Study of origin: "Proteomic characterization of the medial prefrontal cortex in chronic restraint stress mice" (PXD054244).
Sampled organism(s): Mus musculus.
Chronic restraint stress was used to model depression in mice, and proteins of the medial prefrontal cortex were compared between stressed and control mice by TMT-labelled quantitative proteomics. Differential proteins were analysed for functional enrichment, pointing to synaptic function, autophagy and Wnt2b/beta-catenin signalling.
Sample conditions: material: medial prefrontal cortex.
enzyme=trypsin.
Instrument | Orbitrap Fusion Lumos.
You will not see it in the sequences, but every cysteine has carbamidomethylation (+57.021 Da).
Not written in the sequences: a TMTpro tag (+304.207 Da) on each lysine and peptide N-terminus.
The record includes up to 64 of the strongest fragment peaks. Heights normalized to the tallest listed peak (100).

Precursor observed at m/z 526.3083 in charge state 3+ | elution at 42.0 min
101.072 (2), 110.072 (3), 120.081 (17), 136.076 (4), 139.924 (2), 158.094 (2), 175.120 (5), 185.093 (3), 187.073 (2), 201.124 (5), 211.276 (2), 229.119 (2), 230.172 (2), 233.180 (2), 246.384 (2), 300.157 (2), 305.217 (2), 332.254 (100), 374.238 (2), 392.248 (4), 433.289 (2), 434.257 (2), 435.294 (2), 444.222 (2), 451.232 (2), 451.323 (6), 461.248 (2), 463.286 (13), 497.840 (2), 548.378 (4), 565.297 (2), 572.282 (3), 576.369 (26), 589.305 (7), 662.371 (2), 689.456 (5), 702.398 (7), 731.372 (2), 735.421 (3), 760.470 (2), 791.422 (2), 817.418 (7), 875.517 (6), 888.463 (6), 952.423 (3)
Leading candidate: SALLADIQQGTR
How sure: very strong
Modified residues: only the fixed ones | Error: +8.0 ppm | Cleavages seen: 9 of 11 | Protein match: WAS/WASL-interacting protein family member 3 (Wipf3, P0C7L0) | Neutral mass: 1575.903 Da | Stretches of unproven order: Q9-T11
Peak annotations:
- y1, 175.120
- y4, 461.248
- y5, 589.305
- y6, 702.398
- y7, 817.418
- y8, 888.463
- b1, 392.248
- b2, 463.286
- b3, 576.369
- b4, 689.456
- b6, 875.517
- y1-NH3, 158.094
- y4-NH3, 444.222
- y5-NH3, 572.282
- a2, 435.294
- a3, 548.378
- internal LAD, 300.157
- Imm-Q, 101.072
- tag ion, 305.217